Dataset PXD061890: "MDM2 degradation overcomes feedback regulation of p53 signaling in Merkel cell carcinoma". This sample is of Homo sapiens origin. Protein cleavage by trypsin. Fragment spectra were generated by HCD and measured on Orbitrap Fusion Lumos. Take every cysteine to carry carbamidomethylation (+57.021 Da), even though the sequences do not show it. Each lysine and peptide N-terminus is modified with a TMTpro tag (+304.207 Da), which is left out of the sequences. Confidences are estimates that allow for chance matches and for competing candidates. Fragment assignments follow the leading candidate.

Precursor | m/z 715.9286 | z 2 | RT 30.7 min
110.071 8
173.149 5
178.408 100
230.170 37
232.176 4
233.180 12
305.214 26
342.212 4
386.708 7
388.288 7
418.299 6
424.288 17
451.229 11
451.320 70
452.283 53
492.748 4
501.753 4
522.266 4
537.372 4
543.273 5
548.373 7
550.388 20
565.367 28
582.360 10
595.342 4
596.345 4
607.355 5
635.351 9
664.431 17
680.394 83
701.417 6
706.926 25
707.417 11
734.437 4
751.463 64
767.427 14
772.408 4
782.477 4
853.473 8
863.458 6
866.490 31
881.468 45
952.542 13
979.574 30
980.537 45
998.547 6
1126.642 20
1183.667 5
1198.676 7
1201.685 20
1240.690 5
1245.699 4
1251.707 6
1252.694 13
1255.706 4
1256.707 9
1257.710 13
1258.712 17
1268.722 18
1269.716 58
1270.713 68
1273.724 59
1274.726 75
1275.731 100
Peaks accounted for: {"451.320": "y1 +K", "565.367": "y2 +N", "680.394": "y3 +D", "979.574": "y6 +VSI", "452.283": "b1 +F", "751.463": "b4 +VSI", "866.490": "b5 +D", "980.537": "b6 +N", "424.288": "a1", "952.542": "a6", "706.926": "p-H2O²⁺", "707.417": "p-NH3²⁺", "305.214": "tag ion"}
Sequences that fit:
* FVSIDNK [moderate]
Measured neutral mass: 1429.843 Da